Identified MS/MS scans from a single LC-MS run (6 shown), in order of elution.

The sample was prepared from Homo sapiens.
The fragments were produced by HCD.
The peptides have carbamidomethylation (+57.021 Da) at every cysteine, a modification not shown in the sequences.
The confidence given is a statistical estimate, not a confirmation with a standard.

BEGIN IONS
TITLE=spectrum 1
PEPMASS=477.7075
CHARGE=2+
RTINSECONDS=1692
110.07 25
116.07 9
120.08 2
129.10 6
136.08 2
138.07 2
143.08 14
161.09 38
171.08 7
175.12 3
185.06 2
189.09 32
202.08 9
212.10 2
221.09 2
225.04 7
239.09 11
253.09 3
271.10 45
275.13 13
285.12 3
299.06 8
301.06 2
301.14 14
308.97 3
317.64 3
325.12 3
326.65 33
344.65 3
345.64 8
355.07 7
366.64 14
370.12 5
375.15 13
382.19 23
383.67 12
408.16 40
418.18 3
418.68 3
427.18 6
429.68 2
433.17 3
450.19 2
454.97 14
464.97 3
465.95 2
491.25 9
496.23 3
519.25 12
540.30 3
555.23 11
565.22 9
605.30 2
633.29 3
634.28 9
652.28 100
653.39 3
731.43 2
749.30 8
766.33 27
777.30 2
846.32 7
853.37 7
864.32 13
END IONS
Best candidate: TSNPFHHD (secure)
Monoisotopic mass: 953.3991 Da
Explained intensity: 70%
Fragment annotation: 271.10 [y2]; 408.16 [y3]; 555.23 [y4]; 652.28 [y5]; 326.65 [y5++]; 766.33 [y6]; 383.67 [y6++]; 853.37 [y7]; 427.18 [y7++]; 189.09 [b2]; 253.09 [y2-H2O]; 634.28 [y5-H2O]; 317.64 [y5-H2O++]; 749.30 [y6-NH3]; 375.15 [y6-NH3++]; 418.18 [y7-H2O++]; 171.08 [b2-H2O]; 285.12 [b3-H2O]; 161.09 [a2]; 202.08 [internal SN]; 212.10 [internal NP]; 275.13 [internal HH]; 382.19 [internal PFH]; 496.23 [internal NPFH]; 519.25 [internal PFHH]; 110.07 [immonium H]; 120.08 [immonium F]

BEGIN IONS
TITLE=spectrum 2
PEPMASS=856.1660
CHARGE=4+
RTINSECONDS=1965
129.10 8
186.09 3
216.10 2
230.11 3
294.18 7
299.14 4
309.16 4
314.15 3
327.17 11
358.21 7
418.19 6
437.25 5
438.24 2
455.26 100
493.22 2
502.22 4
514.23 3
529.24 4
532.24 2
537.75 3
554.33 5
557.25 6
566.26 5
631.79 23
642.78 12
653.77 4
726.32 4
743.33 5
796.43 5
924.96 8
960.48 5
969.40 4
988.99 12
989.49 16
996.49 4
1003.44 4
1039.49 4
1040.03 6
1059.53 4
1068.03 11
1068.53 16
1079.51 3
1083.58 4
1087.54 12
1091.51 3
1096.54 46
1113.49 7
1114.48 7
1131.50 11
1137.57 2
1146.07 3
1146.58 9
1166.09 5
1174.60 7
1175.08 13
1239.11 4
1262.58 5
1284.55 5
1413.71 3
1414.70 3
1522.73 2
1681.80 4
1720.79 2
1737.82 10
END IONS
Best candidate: STQTNGTAGGAGAGVGGTGAGLQHSQDSSLNQVPPNK (probable)
Monoisotopic mass: 3420.6254 Da
Explained intensity: 70%
Fragment annotation: 358.21 [y3]; 455.26 [y4]; 554.33 [y5]; 796.43 [y7]; 1083.58 [y10]; 1413.71 [y13]; 924.96 [y17++]; 960.48 [y18++]; 988.99 [y19++]; 1068.03 [y21++]; 1096.54 [y22++]; 1146.07 [y23++]; 1174.60 [y24++]; 418.19 [b4]; 532.24 [b5]; 1003.44 [b12]; 1131.50 [b14]; 129.10 [y1-H2O]; 437.25 [y4-H2O]; 1087.54 [y22-H2O++]; 299.14 [b3-H2O]; 514.23 [b5-H2O]; 743.33 [b8-H2O]; 1113.49 [b14-H2O]; 1114.48 [b14-NH3]; 1039.49 [b25-H2O++]; 186.09 [internal AGG]; 216.10 [internal TN]; 230.11 [internal TQ]; 294.18 [internal VPP]; 309.16 [internal PPN]; 989.49 [y19++ isotope]; 1068.53 [y21++ isotope]; 1146.58 [y23++ isotope]; 1414.70 [y13 isotope]

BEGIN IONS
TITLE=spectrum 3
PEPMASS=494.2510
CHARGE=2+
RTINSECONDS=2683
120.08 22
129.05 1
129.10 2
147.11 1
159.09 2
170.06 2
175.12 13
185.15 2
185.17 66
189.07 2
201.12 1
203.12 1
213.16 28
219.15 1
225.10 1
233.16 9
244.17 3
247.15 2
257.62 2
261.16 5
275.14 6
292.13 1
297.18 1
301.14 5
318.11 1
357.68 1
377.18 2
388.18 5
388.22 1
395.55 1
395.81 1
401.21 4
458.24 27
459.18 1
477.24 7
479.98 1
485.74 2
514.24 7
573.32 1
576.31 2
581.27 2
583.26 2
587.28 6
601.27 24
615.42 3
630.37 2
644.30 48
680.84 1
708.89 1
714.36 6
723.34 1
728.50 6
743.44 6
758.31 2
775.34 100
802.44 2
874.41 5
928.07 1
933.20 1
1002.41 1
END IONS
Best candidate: LVMGEGPER (secure)
Monoisotopic mass: 986.4855 Da
Explained intensity: 66%
Fragment annotation: 175.12 [y1]; 458.24 [y4]; 644.30 [y6]; 775.34 [y7]; 388.18 [y7++]; 874.41 [y8]; 213.16 [b2]; 587.28 [b6]; 758.31 [y7-NH3]; 185.17 [a2]; 485.74 [precursor-NH3++]; 189.07 [internal MG]; 318.11 [internal MGE]

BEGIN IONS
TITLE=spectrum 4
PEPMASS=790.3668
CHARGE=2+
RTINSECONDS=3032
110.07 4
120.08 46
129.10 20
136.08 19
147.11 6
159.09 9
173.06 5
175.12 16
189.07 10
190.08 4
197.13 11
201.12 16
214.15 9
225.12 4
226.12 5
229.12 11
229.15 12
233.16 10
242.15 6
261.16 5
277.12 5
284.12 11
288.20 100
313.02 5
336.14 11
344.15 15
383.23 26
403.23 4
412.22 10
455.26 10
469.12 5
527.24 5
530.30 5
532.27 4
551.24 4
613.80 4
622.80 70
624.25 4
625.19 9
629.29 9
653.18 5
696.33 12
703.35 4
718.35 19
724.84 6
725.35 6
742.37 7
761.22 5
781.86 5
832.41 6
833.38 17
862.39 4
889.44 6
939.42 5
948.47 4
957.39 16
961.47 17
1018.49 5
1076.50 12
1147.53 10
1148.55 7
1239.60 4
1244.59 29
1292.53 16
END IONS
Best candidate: MGFPADKDWEDIR (secure)
Monoisotopic mass: 1578.7137 Da
Explained intensity: 61%
Fragment annotation: 175.12 [y1]; 288.20 [y2]; 403.23 [y3]; 532.27 [y4]; 718.35 [y5]; 833.38 [y6]; 961.47 [y7]; 1076.50 [y8]; 1244.59 [y10]; 622.80 [y10++]; 696.33 [y11++]; 724.84 [y12++]; 189.07 [b2]; 336.14 [b3]; 1292.53 [b11]; 613.80 [y10-H2O++]; 781.86 [precursor-NH3++]; 201.12 [internal DI-CO]; 229.12 [internal DI]; 284.12 [internal PAD]; 412.22 [internal PADK]; 527.24 [internal PADKD]; 120.08 [immonium F]; 159.09 [immonium W]; 725.35 [y12++ isotope]

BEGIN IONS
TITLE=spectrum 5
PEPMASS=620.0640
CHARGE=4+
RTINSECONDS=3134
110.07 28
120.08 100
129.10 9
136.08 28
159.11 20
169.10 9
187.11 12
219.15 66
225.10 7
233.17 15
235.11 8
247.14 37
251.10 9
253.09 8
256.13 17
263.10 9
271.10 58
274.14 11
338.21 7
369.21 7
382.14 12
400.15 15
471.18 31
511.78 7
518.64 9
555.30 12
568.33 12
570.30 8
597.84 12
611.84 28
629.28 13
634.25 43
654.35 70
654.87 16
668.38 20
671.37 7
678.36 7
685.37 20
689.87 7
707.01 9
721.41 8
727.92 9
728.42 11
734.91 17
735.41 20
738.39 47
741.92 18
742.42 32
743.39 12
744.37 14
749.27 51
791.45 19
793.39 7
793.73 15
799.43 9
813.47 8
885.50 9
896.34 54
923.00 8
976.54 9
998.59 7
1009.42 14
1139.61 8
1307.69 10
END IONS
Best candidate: VFLSHSDRKVWLLFDYAEHD (secure)
Monoisotopic mass: 2476.2175 Da
Explained intensity: 54%
Fragment annotation: 271.10 [y2]; 400.15 [y3]; 471.18 [y4]; 634.25 [y5]; 749.27 [y6]; 896.34 [y7]; 1009.42 [y8]; 744.37 [y18+++]; 793.39 [y19+++]; 247.14 [b2]; 678.36 [b11++]; 734.91 [b12++]; 791.45 [b13++]; 253.09 [y2-H2O]; 382.14 [y3-H2O]; 219.15 [a2]; 225.10 [internal SH]; 235.11 [internal YA]; 263.10 [internal FD]; 110.07 [immonium H]; 120.08 [immonium F]; 136.08 [immonium Y]; 735.41 [b12++ isotope]; 793.73 [y19+++ isotope]

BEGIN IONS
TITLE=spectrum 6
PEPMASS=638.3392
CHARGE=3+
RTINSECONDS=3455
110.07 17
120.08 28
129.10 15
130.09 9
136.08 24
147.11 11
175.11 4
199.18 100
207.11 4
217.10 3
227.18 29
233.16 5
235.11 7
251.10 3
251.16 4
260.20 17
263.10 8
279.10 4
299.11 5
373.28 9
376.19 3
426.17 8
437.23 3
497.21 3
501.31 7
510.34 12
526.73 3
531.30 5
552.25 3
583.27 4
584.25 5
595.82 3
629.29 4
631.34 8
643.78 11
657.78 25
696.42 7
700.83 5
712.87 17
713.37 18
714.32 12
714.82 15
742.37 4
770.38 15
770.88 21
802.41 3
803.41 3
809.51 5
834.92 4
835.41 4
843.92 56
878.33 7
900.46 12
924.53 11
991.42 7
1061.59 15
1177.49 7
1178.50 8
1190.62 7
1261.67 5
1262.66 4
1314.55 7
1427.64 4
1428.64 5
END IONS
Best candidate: LLFDYAEHDLWHIIK (secure)
Monoisotopic mass: 1911.9883 Da
Explained intensity: 76%
Fragment annotation: 147.11 [y1]; 260.20 [y2]; 373.28 [y3]; 510.34 [y4]; 696.42 [y5]; 809.51 [y6]; 924.53 [y7]; 1061.59 [y8]; 531.30 [y8++]; 1190.62 [y9]; 595.82 [y9++]; 1261.67 [y10]; 631.34 [y10++]; 712.87 [y11++]; 770.38 [y12++]; 843.92 [y13++]; 900.46 [y14++]; 227.18 [b2]; 129.10 [y1-H2O]; 130.09 [y1-NH3]; 834.92 [y13-H2O++]; 835.41 [y13-NH3++]; 199.18 [a2]; 207.11 [internal YA-CO]; 235.11 [internal YA]; 251.10 [internal DY-CO]; 263.10 [internal FD]; 279.10 [internal DY]; 376.19 [internal LFD]; 426.17 [internal FDY]; 437.23 [internal LWH]; 497.21 [internal FDYA]; 552.25 [internal HDLW]; 110.07 [immonium H]; 120.08 [immonium F]; 136.08 [immonium Y]; 713.37 [y11++ isotope]; 770.88 [y12++ isotope]